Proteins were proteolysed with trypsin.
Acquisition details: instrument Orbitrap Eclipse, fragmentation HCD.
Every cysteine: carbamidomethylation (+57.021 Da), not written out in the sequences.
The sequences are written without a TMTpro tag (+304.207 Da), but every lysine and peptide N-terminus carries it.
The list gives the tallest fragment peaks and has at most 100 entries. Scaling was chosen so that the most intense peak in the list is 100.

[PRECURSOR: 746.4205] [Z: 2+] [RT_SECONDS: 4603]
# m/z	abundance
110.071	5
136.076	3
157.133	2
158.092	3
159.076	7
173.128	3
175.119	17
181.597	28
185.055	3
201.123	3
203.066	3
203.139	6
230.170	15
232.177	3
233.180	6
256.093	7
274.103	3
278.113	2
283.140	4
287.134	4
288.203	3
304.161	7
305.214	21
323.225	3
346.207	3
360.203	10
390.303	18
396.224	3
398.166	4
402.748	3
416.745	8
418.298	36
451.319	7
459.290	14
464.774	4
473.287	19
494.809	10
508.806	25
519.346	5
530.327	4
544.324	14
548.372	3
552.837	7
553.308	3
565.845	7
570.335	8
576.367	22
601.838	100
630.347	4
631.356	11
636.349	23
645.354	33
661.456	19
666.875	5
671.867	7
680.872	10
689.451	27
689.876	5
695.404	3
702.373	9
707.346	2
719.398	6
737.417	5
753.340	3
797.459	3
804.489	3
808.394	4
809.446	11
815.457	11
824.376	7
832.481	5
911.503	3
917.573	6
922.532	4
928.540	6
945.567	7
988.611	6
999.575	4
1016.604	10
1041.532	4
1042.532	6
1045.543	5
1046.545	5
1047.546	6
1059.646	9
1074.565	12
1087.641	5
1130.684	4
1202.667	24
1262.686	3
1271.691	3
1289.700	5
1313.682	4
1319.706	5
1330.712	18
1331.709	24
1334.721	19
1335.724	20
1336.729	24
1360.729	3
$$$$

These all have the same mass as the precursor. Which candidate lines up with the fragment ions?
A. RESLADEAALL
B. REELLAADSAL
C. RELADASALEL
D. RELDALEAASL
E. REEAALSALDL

It's B: REELLAADSAL.

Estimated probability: 0.99
Peak assignments:
m/z 203.139: y2
m/z 256.093: int(ADS-18)
m/z 274.103: int(ADS)
m/z 305.214: whole tag
m/z 464.774: b5-17^2
m/z 473.287: b5^2
m/z 508.806: b6^2
m/z 544.324: b7^2
m/z 601.838: b8^2
m/z 636.349: b9-18^2
m/z 645.354: b9^2
m/z 671.867: b10-18^2
m/z 680.872: b10^2
m/z 702.373: b3-17
m/z 719.398: b3
m/z 737.417: p-18^2
m/z 804.489: a4
m/z 815.457: b4-17
m/z 832.481: b4
m/z 917.573: a5
m/z 928.540: b5-17
m/z 945.567: b5
m/z 988.611: a6
m/z 999.575: b6-17
m/z 1016.604: b6
m/z 1059.646: a7
m/z 1087.641: b7
m/z 1202.667: b8
m/z 1271.691: b9-18
m/z 1289.700: b9
m/z 1360.729: b10